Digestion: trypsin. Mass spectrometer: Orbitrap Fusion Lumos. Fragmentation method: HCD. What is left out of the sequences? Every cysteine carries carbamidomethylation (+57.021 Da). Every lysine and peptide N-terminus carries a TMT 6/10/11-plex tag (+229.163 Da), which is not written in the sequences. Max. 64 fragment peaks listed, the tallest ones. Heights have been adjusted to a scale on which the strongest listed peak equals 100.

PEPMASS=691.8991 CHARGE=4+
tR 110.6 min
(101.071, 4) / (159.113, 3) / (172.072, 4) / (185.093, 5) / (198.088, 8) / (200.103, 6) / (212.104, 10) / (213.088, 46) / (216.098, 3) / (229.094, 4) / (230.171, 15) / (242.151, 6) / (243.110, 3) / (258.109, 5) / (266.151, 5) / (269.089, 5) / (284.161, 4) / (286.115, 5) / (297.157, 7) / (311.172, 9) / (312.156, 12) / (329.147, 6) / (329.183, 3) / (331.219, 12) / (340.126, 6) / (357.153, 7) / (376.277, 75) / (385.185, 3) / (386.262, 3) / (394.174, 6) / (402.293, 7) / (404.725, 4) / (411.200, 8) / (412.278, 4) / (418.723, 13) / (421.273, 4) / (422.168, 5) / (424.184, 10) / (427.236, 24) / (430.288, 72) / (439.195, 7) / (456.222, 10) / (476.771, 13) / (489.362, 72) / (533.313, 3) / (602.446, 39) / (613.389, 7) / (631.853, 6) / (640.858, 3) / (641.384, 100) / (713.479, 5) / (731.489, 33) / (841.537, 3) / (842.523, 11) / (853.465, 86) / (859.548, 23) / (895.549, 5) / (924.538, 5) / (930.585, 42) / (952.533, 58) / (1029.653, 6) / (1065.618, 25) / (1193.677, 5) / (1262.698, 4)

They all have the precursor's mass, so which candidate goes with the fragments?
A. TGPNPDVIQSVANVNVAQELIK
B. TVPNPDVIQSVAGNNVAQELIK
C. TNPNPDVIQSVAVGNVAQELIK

B
b and y ions with a match: 8 for A, 14 for B and 8 for C.

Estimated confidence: very high, 99%
Annotated peaks: Q immonium = 101.071; internal GN = 172.072; internal PD-CO = 185.093; internal QS-H2O = 198.088; internal AQ = 200.103; internal PN = 212.104; internal PD = 213.088; internal QS = 216.098; internal NN = 229.094; cleaved tag = 230.171; internal IQ = 242.151; internal AGN = 243.110; internal QE = 258.109; internal GNN = 286.115; internal VPN = 311.172; internal PDV = 312.156; internal AQE = 329.147; internal IQS = 329.183; b(1) = 331.219; internal AGNN = 357.153; y(1) = 376.277; internal GNNV = 385.185; a(2) = 402.293; b(2)-H2O = 412.278; y(5)-H2O++ = 421.273; internal PNPD = 424.184; b(2) = 430.288; y(2) = 489.362; y(3) = 602.446; a(4) = 613.389; b(4) = 641.384; y(4)-H2O = 713.479; y(4) = 731.489; y(5)-H2O = 841.537; y(5)-NH3 = 842.523; b(6) = 853.465; y(5) = 859.548; a(7) = 924.538; y(6) = 930.585; b(7) = 952.533; y(7) = 1029.653; b(8) = 1065.618; b(9) = 1193.677; b(10)-H2O = 1262.698